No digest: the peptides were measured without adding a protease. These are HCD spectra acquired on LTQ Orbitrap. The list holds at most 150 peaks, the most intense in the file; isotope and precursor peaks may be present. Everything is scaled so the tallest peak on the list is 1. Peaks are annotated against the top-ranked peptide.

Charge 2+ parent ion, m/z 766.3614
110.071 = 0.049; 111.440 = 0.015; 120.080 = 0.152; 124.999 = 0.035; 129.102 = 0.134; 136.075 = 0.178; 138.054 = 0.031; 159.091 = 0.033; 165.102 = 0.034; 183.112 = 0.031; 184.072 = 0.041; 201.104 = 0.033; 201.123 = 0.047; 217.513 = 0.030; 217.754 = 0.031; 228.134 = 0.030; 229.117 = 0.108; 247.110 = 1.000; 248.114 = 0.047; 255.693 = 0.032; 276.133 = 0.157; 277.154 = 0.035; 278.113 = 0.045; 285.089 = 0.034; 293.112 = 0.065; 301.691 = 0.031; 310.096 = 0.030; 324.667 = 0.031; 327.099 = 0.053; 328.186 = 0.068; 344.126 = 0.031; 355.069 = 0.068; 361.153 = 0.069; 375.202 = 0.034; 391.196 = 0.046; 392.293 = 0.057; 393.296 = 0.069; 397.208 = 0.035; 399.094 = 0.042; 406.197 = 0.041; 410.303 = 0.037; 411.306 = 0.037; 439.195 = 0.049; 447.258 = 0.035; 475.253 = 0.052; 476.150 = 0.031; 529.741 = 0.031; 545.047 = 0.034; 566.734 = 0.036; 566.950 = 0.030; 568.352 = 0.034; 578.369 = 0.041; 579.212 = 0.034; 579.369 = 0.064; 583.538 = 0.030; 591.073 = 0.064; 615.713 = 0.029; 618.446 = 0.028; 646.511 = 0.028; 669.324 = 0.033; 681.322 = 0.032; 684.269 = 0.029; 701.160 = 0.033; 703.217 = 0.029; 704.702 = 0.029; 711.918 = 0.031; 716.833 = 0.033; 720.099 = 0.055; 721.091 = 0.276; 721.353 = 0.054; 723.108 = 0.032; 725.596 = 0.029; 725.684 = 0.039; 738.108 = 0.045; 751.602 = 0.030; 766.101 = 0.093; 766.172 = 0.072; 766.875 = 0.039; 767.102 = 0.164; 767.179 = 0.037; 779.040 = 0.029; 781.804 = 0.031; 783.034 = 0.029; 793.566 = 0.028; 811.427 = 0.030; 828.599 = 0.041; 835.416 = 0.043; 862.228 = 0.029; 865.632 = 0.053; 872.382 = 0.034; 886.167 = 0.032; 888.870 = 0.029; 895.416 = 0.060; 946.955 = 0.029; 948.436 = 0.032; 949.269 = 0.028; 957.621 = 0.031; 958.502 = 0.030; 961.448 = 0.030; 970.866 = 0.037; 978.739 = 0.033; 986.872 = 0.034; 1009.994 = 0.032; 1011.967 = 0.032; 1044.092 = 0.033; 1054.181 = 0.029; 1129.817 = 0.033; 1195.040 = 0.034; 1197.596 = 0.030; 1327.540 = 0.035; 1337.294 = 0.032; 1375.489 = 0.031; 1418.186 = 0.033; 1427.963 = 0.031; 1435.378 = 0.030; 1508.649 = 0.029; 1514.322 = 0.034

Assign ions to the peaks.
imm F: 120.08
imm Y: 136.08
a2: 201.12
b2: 229.12
y2: 247.11
y2 isotope: 248.11
b3: 328.19
y3-NH3: 344.13
y3: 361.15
int(VFQ): 375.20
int(LYN): 391.20
int(YEL): 406.20
int(FQY): 439.20
a4: 447.26
b4: 475.25
b7: 895.42

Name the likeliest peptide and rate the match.
LDVFQYELYNPM, 99%

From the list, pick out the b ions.
b2, b3, b4 and b7.

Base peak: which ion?
The peak at m/z 247.110 is y2: the last 2 residues (PM), charge 1+.

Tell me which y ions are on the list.
y2 and y3.